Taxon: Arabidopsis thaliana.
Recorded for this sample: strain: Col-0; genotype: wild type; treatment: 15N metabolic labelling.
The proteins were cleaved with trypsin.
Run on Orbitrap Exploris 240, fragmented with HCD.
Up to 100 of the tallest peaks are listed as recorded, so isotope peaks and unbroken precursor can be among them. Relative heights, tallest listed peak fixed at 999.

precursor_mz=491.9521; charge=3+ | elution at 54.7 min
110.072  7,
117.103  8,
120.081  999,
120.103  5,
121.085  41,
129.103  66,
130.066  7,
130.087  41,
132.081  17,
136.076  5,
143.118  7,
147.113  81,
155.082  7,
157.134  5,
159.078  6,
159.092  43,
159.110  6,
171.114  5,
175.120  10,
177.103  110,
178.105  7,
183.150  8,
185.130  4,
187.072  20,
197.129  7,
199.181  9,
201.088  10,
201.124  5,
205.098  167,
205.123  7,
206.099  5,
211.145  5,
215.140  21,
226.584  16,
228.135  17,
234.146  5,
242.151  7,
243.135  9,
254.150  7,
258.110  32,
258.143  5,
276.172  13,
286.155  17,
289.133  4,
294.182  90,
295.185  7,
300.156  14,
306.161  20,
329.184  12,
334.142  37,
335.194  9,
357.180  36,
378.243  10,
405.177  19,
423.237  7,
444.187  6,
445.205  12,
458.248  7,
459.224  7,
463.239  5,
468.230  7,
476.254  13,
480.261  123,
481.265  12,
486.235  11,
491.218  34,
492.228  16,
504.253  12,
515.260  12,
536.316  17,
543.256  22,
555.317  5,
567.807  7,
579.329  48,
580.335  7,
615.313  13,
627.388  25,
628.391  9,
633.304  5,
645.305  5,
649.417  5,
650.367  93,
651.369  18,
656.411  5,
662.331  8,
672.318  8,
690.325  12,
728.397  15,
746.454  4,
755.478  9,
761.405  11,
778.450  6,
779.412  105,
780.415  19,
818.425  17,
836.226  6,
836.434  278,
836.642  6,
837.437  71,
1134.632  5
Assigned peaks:
y1 +R: 175.120
y2 +T: 276.172
y3 +F: 423.237
y4 +L: 536.316
y5 +L: 649.417
y6 +P: 746.454
b2 +TL: 215.140
b5 +RED: 615.313
b6 +L: 728.397
b11(2+): 650.367
b2-18: 197.129
int. LP-28: 183.150
int. LP: 211.145
Imm-F: 120.081
Imm-F+i: 121.085
Assignment: TLREDLPLLFTR [0.65]; or another sequence or form [0.35]
Observed mass: 1472.834 Da
Probably co-isolated: FGEAVWFK, 2+, precursor 492.25. Ions: y1 147.113, b2 205.098, y2 294.182, b3 334.142, b4 405.177, y3 480.261, y4 579.329, b6 690.325, y6 779.412, y7 836.434